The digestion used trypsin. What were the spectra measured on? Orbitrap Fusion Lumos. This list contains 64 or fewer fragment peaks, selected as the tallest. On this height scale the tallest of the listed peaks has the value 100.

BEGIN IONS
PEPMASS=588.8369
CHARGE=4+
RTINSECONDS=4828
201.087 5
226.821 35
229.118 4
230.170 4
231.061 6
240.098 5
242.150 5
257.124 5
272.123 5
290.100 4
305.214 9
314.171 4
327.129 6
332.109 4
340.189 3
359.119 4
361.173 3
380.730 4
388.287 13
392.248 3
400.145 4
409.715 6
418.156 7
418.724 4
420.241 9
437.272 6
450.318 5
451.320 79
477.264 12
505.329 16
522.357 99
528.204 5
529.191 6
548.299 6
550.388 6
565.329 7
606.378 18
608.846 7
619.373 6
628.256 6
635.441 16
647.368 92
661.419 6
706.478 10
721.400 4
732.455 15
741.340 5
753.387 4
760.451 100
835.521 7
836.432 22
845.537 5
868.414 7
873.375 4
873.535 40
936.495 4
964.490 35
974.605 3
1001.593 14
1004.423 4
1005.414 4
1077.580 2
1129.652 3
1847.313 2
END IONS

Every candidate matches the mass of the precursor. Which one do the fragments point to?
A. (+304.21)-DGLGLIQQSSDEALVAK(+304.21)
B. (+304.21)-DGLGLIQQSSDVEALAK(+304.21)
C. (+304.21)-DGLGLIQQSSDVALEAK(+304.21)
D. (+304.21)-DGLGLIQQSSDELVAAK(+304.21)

(+304.21)-DGLGLIQQSSDVEALAK(+304.21), option B.

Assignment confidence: almost certain, 99%
Labelled peaks: 201.09 internal EA, 229.12 internal VE, 242.15 internal IQ, 257.12 internal QQ, 290.10 internal SSD, 305.21 whole tag, 314.17 internal EAL, 392.25 a(1), 418.16 internal QSSD, 420.24 b(1), 451.32 y(1), 477.26 b(2), 505.33 y(2)-17, 522.36 y(2), 619.37 a(4), 635.44 y(3), 647.37 b(4), 706.48 y(4), 732.46 a(5), 760.45 b(5), 835.52 y(5), 845.54 a(6), 873.54 b(6), 1001.59 b(7), 1129.65 b(8)